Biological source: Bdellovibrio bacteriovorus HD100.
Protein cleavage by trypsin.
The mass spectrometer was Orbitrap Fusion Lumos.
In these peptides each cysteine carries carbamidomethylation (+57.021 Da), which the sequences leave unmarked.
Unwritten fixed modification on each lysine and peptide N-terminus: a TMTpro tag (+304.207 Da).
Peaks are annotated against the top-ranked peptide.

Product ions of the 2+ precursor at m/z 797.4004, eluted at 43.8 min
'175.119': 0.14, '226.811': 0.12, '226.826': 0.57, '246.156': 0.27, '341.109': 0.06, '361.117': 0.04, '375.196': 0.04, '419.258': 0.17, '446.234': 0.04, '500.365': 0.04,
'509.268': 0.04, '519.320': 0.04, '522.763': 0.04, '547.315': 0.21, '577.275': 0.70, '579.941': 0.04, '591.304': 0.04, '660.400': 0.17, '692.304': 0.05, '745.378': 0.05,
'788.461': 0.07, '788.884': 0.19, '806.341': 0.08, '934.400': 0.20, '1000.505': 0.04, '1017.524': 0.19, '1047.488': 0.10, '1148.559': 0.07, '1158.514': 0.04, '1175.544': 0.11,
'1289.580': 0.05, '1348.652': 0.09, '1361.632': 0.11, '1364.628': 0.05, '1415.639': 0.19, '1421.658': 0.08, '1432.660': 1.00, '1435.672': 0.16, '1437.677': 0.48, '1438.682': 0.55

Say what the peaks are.
mz,ion
175.119,y1
246.156,y2
361.117,int(NDM)
375.196,y3
419.258,b1
446.234,y4
519.320,a2
547.315,b2
577.275,y5
660.400,b3
692.304,y6
788.461,b4
788.884,parent-NH3 2+
806.341,y7
934.400,y8
1000.505,b6-NH3
1017.524,b6
1047.488,y9
1148.559,b7
1158.514,y10-NH3
1175.544,y10
1348.652,b9

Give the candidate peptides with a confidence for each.
  NQIQNDMAEAR, 0.99

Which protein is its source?
Riboflavin biosynthesis protein (ribC, Q6MMW6), residues 295 to 305.